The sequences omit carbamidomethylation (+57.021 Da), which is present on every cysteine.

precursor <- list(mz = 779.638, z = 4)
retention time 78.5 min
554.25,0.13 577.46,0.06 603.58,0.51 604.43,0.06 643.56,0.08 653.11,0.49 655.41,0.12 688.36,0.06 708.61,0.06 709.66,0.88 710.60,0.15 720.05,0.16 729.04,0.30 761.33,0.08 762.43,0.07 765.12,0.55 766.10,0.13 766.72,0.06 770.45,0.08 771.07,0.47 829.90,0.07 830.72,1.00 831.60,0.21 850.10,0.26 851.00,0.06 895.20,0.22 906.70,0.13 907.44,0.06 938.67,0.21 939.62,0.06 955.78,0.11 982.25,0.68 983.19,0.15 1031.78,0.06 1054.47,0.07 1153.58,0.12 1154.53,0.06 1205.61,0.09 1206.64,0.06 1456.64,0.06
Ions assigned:
1205.61,y12
603.58,y12(2+)
653.11,y13(2+) +V
709.66,y14(2+) +I
830.72,y16(2+) +IE
554.25,y16(3+)
895.20,y17(2+) +E
938.67,y18(2+) +S
982.25,y19(2+) +S
688.36,y20(3+) +V
907.44,b7
1054.47,b8 +F
1153.58,b9 +V
577.46,b9(2+)
1456.64,b12 +SSE
729.04,b12(2+)
850.10,b14(2+) +IE
906.70,b15(2+) +I
955.78,b16(2+) +V
765.12,y15-H2O(2+)
720.05,b12-H2O(2+)
655.41,y19(3+) or b11-H2O(2+)
1206.64,y12+i
Call: YKIEEEDFVSSEIEIVPAGTAKDVGFDK (confidence 90%)
Mods: none; Molecular formula: C140H215N31O49; Calculated mass: 3114.5285 Da; Intensity explained: 77%; Backbone bonds with an ion: 9 of 27; Source protein: Probable M18 family aminopeptidase 1 (apeA, P0C925); Position in protein: 219-246; Neutral mass: 3114.523 Da; Order not fixed by the main ion series: Y1-D7, I13-E14, P17-K28

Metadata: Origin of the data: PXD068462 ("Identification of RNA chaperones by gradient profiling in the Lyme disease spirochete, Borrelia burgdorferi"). The sample was prepared from Borreliella burgdorferi. Experimental condition: run type: fraction series; strain: B31-5A4; material: cell lysate; medium: BSK-II medium; extract: glycerol gradient 10-40% fraction; fraction: fraction 7. Digested with trypsin. How were the spectra acquired? On LTQ Orbitrap Velos, using CID. The fragment scans are low resolution (about ±0.5 m/z).